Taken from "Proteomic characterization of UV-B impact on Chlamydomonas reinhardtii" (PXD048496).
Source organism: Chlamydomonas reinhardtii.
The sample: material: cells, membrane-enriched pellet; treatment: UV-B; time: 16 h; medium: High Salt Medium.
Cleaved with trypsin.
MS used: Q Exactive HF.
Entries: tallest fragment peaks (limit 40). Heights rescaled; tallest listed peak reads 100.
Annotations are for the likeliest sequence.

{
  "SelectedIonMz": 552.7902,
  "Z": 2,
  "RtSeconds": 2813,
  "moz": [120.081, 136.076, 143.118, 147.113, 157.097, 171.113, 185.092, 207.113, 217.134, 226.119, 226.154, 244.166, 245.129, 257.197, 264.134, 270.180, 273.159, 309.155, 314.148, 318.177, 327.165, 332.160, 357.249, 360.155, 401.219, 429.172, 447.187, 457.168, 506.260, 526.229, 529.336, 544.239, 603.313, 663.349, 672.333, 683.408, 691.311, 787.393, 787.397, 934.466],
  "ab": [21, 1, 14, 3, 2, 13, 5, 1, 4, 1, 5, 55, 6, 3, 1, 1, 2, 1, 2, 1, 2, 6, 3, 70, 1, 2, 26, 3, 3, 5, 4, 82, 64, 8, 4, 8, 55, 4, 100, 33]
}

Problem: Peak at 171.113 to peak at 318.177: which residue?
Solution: The gap is 147.064, which matches phenylalanine (F), residue mass 147.068.

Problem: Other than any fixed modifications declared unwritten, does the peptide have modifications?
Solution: No modification to report.

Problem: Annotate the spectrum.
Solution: 147.113 -> y1, 244.166 -> y2, 506.260 -> y4, 603.313 -> y5, 787.397 -> y7, 934.466 -> y8, 171.113 -> b2, 318.177 -> b3, 226.154 -> y2-H2O, 672.333 -> y6-H2O, 143.118 -> a2, 157.097 -> int(PS-CO), 185.092 -> int(PS), 217.134 -> int(FP-CO), 245.129 -> int(FP), 314.148 -> int(FPS-H2O), 332.160 -> int(FPS), 360.155 -> int(PFD), 447.187 -> int(SPFD), 544.239 -> int(PSPFD), 120.081 -> imm(F)

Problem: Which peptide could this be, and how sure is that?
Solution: AVFPSPFDPK (prob. 0.99)